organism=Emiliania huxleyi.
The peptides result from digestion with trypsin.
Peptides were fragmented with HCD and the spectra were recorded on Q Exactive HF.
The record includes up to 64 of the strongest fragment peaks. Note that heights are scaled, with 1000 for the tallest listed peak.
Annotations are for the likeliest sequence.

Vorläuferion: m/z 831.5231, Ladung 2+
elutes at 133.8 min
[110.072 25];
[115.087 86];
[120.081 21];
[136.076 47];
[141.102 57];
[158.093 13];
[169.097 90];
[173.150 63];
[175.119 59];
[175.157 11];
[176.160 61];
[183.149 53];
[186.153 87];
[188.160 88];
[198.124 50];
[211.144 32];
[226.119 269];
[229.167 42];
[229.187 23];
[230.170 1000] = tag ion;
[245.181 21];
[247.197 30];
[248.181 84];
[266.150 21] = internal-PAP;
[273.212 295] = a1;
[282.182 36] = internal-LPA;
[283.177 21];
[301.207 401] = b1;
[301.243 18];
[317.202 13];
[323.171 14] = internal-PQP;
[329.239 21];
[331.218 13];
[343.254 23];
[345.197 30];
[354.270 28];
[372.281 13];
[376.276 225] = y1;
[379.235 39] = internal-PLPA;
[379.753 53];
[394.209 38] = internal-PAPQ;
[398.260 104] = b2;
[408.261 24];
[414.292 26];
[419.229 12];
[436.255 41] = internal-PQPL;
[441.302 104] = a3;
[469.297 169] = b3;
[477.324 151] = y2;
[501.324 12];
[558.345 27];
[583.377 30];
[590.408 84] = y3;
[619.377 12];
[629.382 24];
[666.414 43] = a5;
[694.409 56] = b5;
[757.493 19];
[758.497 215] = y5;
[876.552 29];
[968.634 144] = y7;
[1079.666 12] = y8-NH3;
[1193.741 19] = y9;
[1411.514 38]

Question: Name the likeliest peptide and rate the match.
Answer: {"(+229.16)-APAPQPLPAITK(+229.16)": "very strong"}

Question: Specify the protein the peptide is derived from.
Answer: Sugar phosphate transporter domain-containing protein (EMIHUDRAFT_416626, R1EVH3), residues 79 to 90; the same sequence is also encoded elsewhere (other genes: 2).